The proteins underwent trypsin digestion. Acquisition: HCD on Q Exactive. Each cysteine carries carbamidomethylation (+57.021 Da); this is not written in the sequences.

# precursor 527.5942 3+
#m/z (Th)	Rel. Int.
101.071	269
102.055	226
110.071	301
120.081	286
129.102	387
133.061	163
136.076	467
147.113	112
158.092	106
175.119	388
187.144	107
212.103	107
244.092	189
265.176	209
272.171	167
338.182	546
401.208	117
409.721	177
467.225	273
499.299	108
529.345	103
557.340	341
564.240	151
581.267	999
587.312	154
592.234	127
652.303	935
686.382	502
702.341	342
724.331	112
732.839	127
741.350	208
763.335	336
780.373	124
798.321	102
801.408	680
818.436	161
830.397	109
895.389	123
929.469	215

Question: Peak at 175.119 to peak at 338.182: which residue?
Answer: The spacing comes out at 163.063. That corresponds to tyrosine (Y), residue mass 163.063.

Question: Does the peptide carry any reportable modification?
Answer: No, none to report.

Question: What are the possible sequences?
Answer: VSRTLEDQANEYR 99%

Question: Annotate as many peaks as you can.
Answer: 175.119 is y1+ | 338.182 is y2+ | 467.225 is y3+ | 581.267 is y4+ | 652.303 is y5+ | 895.389 is y7+ | 741.350 is y12++ | 557.340 is b5+ | 686.382 is b6+ | 801.408 is b7+ | 401.208 is b7++ | 929.469 is b8+ | 158.092 is y1-NH3+ | 564.240 is y4-NH3+ | 763.335 is y6-NH3+ | 732.839 is y12-NH3++ | 529.345 is a5+ | 244.092 is int DQ | 101.071 is Q immonium | 102.055 is E immonium | 136.076 is Y immonium

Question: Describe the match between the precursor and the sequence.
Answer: +1.1 ppm, based on a calculated m/z of 527.5936.

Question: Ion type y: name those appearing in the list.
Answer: y1, y2, y3, y4, y5, y7 and y12.

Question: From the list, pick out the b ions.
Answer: b5, b6, b7 and b8.